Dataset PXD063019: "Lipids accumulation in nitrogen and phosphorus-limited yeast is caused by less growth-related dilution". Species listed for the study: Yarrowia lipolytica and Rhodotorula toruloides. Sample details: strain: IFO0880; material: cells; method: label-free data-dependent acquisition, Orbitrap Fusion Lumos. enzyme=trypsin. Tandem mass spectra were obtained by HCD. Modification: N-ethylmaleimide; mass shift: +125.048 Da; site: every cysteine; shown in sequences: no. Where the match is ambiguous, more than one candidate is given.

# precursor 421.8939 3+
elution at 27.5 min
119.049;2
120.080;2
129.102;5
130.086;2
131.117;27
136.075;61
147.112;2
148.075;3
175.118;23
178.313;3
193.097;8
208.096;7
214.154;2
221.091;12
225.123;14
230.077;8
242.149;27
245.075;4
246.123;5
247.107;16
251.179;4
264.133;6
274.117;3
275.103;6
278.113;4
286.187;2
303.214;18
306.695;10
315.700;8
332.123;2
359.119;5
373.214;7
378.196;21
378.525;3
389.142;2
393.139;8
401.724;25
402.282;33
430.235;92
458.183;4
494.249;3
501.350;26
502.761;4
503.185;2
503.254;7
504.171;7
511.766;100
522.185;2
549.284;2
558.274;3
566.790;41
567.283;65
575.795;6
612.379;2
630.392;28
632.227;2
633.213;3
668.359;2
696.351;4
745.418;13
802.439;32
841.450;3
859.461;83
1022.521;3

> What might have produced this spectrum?
IQDNYEVVRK
Confidence: 99%

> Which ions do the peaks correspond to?
129.102  y1-18
130.086  y1-17
136.075  immonium Y
147.112  y1
214.154  a2
225.123  b2-17
230.077  DN internal
242.149  b2
251.179  y4^2+
278.113  NY internal
286.187  y2-17
303.214  y2
306.695  y5-18^2+
315.700  y5^2+
393.139  DNY internal
402.282  y3
501.350  y4
502.761  y8-18^2+
503.254  y8-17^2+
511.766  y8^2+
522.185  DNYE internal
566.790  y9-18^2+
567.283  y9-17^2+
575.795  y9^2+
612.379  y5-18
630.392  y5
1022.521  y8

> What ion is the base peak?
Peak m/z 511.766 -> y8^2+: the last 8 residues (DNYEVVRK), charge 2+.

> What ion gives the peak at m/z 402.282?
m/z 402.282 = y3; the last 3 residues (VRK), charge 1+.